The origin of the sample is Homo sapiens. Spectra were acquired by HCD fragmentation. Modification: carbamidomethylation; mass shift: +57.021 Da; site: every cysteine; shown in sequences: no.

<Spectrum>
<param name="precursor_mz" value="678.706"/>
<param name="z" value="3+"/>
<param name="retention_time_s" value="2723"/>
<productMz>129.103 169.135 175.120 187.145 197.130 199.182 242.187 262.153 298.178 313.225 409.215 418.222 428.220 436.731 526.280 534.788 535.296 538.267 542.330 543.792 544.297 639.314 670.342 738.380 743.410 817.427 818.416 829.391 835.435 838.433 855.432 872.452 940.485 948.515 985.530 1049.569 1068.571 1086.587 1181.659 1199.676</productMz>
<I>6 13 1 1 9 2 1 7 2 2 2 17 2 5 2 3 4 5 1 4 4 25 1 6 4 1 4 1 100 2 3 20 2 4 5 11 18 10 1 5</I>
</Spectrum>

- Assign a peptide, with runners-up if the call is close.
  KLATQSNEITIPVTFESR
Confidence: confident, 99%

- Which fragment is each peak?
  internal PV-CO 169.135; y1 175.120; internal PV 197.130; b2 242.187; y2 262.153; internal PVT 298.178; b3 313.225; y7-H2O++ 409.215; y7++ 418.222; b8-NH3++ 428.220; b8++ 436.731; b10-H2O++ 534.788; y4 538.267; b5 542.330; b10++ 543.792; b10++ 13C 544.297; y5 639.314; y6 738.380; b7 743.410; y7-H2O 817.427; y7-NH3 818.416; y7 835.435; b8-NH3 855.432; b8 872.452; y8 948.515; b9 985.530; y9 1049.569; b10-H2O 1068.571; b10 1086.587; b11-H2O 1181.659; b11 1199.676

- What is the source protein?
  Heat shock protein beta-1 (HSPB1, P04792), residues 171 to 188.

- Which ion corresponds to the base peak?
  m/z 835.435 = y7; the last 7 residues (PVTFESR), charge 1+.

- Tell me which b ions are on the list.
  b2, b3, b5, b7, b8, b9, b10 and b11.

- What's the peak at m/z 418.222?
  m/z 418.222 is labelled y7++, which refers to the last 7 residues (PVTFESR), charge 2+.